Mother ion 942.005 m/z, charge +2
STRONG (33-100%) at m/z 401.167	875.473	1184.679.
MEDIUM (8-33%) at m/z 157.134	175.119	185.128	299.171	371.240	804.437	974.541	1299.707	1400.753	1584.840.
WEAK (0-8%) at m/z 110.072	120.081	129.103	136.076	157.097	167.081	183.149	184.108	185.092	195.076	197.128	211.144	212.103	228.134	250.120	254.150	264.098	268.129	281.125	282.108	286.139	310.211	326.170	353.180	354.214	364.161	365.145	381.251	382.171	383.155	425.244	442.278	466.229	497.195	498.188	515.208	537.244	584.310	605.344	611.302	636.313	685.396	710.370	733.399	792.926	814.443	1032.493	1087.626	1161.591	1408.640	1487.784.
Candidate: ALNPSTDPLVAAQYAPVR (very strong, 99%)
Mods: none
Molecular formula: C84H135N23O26
Monoisotopic mass: 1881.9949 Da
Explained intensity: 87%
Cleavages seen: 15 of 17
Cleavage: one end was not made by the enzyme
Marked peaks: immonium Y (136.076) | PS-CO internal (157.097) | a2 (157.134) | PS-H2O internal (167.081) | y1 (175.119) | PL-CO internal (183.149) | NP-CO internal (184.108) | PS internal (185.092) | b2 (185.128) | PV internal (197.128) | PL internal (211.144) | NP internal (212.103) | LN internal (228.134) | PST-H2O internal (268.129) | PST internal (286.139) | b3 (299.171) | PLV internal (310.211) | DPL internal (326.170) | y3-NH3 (354.214) | y3 (371.240) | PLVA internal (381.251) | PSTD internal (401.167) | y4 (442.278) | b5-NH3 (466.229) | b6 (584.310) | y5 (605.344) | PSTDPL internal (611.302) | y6 (733.399) | y15 2+ (792.926) | y7 (804.437) | y8 (875.473) | y9 (974.541) | y10 (1087.626) | y11 (1184.679) | y12 (1299.707) | y13 (1400.753) | y14 (1487.784) | y15 (1584.840)

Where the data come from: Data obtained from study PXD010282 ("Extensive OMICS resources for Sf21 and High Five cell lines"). The study covers Spodoptera frugiperda and Trichoplusia ni. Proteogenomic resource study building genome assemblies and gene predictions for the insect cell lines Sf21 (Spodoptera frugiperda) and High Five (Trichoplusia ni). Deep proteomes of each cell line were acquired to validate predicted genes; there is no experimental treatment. Experimental condition: strain: Sf21; material: cells; extract: tryptic peptides, high pH reversed-phase prefractionated; method: MaxQuant Andromeda peak list, HCD FTMS. Protease for the digest: trypsin. Where isotope peaks gave a fragment's charge, it was converted to its singly charged m/z.